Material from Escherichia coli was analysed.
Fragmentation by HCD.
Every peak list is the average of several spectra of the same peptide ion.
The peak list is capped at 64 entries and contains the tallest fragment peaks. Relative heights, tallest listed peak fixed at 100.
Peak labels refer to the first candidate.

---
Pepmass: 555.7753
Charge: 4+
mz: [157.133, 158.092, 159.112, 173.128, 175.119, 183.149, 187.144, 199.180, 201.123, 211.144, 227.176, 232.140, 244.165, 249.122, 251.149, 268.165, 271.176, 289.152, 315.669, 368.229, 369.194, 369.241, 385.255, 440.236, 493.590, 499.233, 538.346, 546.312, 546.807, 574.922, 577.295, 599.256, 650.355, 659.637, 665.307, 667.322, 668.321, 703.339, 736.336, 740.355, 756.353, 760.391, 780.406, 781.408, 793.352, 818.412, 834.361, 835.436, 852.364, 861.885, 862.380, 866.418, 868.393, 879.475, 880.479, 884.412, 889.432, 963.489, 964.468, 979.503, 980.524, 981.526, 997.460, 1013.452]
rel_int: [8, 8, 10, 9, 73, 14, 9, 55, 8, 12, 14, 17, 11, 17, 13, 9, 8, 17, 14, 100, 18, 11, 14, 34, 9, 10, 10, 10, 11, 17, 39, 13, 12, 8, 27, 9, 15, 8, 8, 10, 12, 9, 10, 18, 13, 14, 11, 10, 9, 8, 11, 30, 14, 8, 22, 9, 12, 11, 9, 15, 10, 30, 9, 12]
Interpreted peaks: 175.119 y1 +R, 232.140 y2 +G, 369.194 y3 +H, 440.236 y4 +A, 577.295 y5 +H, 289.152 y5^2+, 756.353 y6 +Y[+15.9949], 884.412 y7 +Q, 1013.452 y8 +E, 736.336 y12^2+, 793.352 y13^2+ +N, 861.885 y14^2+ +H, 574.922 y14^3+, 997.460 y17^2+ +TGI, 665.307 y17^3+, 499.233 y17^4+, 227.176 b2 +LL, 158.092 y1-NH3, 199.180 a2, 862.380 y14^2+ M+1
Interpretation: LLTGIHNEDTIEQY[+15.9949]HAHGR
How sure: 99%
PTMs: oxidation on Y14; Share of listed intensity explained: 40%; Protein: Argininosuccinate synthase (argG, P0A6E4); Organism: Escherichia coli